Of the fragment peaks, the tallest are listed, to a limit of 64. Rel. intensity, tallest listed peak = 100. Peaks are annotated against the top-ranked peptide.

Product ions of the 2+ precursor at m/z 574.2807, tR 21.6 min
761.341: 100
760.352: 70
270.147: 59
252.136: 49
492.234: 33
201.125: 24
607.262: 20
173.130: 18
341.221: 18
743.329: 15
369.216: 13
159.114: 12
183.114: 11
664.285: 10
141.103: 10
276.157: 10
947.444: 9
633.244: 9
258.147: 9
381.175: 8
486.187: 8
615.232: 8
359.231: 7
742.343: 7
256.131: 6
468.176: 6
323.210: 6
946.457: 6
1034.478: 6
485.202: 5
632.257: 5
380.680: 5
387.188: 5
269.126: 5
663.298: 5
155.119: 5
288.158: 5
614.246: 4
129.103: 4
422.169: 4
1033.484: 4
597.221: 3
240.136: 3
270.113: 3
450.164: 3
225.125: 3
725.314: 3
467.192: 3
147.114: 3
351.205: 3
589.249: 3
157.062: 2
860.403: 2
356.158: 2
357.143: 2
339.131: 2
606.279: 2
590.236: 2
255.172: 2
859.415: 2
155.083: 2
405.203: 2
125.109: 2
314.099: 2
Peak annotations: 147.11 is y_1 +K; 276.16 is y_2 +E; 405.20 is y_3 +E; 492.23 is y_4 +S; 607.26 is y_5 +N[+0.9840]; 664.29 is y_6 +G; 761.34 is y_7 +P; 381.18 is y_7(2+); 860.40 is y_8 +V; 947.44 is y_9 +S; 1034.48 is y_10 +S; 201.13 is b_2 +IS; 288.16 is b_3 +S; 129.10 is y_1-H2O; 258.15 is y_2-H2O; 387.19 is y_3-H2O; 589.25 is y_5-H2O; 590.24 is y_5-NH3; 743.33 is y_7-H2O; 183.11 is b_2-H2O; 270.15 is b_3-H2O; 369.22 is b_4-H2O; 173.13 is a_2; 155.08 is int PG; 270.11 is int PGN[+0.9840]; 357.14 is int PGN[+0.9840]S; 486.19 is int PGN[+0.9840]SE; 615.23 is int PGN[+0.9840]SEE
Putative IDs:
- ISSVPGN[+0.9840]SEEK | 0.99
Chemical formula: C47H78N12O21
Calculated mass: 1146.5404 Da
Mass error: +5.6 ppm
Organism: Homo sapiens
Precursor neutral mass: 1146.547 Da
Residues whose order the peaks leave open: none

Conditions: The specimen is from Homo sapiens. Digestion was done with trypsin. Frag. method: HCD.